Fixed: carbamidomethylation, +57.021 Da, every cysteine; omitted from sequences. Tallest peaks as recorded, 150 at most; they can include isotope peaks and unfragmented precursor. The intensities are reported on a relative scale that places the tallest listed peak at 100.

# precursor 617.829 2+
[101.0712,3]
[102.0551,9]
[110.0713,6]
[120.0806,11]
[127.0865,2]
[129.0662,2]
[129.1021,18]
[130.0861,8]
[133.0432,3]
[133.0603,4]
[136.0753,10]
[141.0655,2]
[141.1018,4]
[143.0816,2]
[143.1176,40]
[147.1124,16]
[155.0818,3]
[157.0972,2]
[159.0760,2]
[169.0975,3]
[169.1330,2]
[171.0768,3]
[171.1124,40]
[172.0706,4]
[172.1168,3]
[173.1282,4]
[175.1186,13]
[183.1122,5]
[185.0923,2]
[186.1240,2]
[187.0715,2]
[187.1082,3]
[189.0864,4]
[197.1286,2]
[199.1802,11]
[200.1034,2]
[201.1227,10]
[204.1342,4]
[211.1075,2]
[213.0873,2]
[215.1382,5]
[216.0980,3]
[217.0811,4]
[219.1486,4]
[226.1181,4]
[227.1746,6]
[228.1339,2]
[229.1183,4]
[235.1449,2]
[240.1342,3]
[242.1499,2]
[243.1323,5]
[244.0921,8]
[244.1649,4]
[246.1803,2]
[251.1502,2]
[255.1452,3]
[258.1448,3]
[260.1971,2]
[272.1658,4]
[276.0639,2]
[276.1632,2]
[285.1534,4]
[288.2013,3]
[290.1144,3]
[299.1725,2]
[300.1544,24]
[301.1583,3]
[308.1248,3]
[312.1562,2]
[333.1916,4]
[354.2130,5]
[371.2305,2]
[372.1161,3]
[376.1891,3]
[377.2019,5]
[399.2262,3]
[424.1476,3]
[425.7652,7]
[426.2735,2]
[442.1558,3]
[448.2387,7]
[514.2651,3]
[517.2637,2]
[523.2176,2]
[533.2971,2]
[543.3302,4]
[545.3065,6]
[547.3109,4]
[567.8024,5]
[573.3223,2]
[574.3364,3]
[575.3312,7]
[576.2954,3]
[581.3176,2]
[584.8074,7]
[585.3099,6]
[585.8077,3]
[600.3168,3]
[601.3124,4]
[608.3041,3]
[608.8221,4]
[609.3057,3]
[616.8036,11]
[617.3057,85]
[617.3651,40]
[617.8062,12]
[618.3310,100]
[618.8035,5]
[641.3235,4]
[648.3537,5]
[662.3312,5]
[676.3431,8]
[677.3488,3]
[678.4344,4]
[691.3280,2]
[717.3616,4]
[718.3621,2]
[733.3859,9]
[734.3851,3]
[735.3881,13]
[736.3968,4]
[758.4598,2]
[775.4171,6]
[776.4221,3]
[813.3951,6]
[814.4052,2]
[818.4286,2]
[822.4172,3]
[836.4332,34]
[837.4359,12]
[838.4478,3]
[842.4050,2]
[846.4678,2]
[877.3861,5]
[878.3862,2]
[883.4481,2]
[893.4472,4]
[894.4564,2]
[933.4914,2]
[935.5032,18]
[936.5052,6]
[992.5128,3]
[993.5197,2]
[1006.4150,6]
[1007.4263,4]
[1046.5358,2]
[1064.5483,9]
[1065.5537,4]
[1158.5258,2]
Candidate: GLEVTSTVATEK
Probability correct: 99%
Close rivals: none in contention
Modifications: none
Calculated monoisotopic mass: 1233.6452 Da
From protein: Pleckstrin homology domain-containing family G member 4B (PLEKHG4B, Q96PX9)
Observed mass: 1233.643 Da
Residues the ladder does not order: G1-L2, T10-E11
Ion assignments:
147.1124 y1
377.2019 y3
448.2387 y4
547.3109 y5
648.3537 y6
735.3881 y7
836.4332 y8
935.5032 y9
1064.5483 y10
171.1124 b2
300.1544 b3
399.2262 b4
129.1021 y1-18
130.0861 y1-17
258.1448 y2-18
818.4286 y8-18
1046.5358 y10-18
143.1176 a2
371.2305 a4
608.8221 p-18(2+)
102.0551 Imm-E
172.1168 b2+i
301.1583 b3+i
736.3968 y7+i
837.4359 y8+i
936.5052 y9+i
1065.5537 y10+i

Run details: Origin (species): Homo sapiens. Recorded for this sample: material: primary fallopian tube epithelial cells. Proteolysis was carried out with trypsin. How were the ions fragmented? By HCD.